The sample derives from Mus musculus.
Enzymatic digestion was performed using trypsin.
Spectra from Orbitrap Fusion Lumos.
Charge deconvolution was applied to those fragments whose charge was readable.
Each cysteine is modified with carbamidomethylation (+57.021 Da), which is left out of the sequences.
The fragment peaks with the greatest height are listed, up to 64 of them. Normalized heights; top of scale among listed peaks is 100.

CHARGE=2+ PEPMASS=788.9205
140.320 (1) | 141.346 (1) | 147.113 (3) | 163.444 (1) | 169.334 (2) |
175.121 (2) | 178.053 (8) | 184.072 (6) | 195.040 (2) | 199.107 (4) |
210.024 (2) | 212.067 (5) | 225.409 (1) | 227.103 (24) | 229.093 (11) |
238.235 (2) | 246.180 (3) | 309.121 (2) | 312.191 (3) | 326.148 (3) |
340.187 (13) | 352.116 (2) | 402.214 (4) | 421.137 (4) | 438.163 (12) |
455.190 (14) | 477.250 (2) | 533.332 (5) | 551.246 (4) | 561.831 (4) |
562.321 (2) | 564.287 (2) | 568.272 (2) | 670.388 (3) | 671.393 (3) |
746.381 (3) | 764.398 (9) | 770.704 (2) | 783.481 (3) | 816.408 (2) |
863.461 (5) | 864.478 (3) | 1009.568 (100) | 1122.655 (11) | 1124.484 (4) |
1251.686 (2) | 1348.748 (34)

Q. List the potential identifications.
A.
* NNPEIPELHSTVVK, probability 99%

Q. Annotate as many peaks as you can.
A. 147.113 y1 +K; 246.180 y2 +V; 533.332 y5 +STV; 670.388 y6 +H; 783.481 y7 +L; 1009.568 y9 +PE; 1122.655 y10 +I; 561.831 y10²⁺; 1251.686 y11 +E; 1348.748 y12 +P; 229.093 b2 +NN; 326.148 b3 +P; 455.190 b4 +E; 568.272 b5 +I; 212.067 b2-NH3; 309.121 b3-NH3; 438.163 b4-NH3; 551.246 b5-NH3; 199.107 internal-PE-CO; 227.103 internal-PE; 340.187 internal-PEI

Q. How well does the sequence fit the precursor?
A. A theoretical m/z of 788.9201 puts the error at +0.5 ppm.

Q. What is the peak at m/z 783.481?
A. The signal at m/z 783.481 is annotated y7: the last 7 residues (LHSTVVK), charge 1+.